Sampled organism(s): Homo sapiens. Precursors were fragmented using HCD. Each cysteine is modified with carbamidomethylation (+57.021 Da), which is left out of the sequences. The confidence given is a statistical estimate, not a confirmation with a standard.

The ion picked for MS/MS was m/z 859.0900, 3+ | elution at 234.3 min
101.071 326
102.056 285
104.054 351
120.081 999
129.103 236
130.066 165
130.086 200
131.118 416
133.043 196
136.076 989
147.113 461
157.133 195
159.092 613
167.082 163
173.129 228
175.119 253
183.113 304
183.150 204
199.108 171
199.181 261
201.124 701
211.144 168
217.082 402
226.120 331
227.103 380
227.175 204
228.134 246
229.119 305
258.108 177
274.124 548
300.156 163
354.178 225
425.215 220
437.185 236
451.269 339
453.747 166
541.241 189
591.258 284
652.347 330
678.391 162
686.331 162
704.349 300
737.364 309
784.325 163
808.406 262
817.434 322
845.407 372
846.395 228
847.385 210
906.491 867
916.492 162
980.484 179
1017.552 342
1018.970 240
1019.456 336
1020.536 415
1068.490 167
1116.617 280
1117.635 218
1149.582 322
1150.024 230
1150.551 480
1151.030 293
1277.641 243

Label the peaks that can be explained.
{"101.071": "Imm-Q", "102.056": "a1", "104.054": "Imm-M", "136.076": "Imm-Y", "159.092": "Imm-W", "175.119": "y1", "201.124": "a2", "229.119": "b2", "300.156": "b3", "451.269": "y3", "453.747": "y7^2", "541.241": "internal PEWQ", "678.391": "y5", "686.331": "b7", "784.325": "internal PEWQEN", "845.407": "y13^2", "906.491": "y7", "1020.536": "y8", "1149.582": "y9", "1277.641": "y10"}

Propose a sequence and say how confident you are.
  EVADSLASLPEWQENPMQVYLR: confident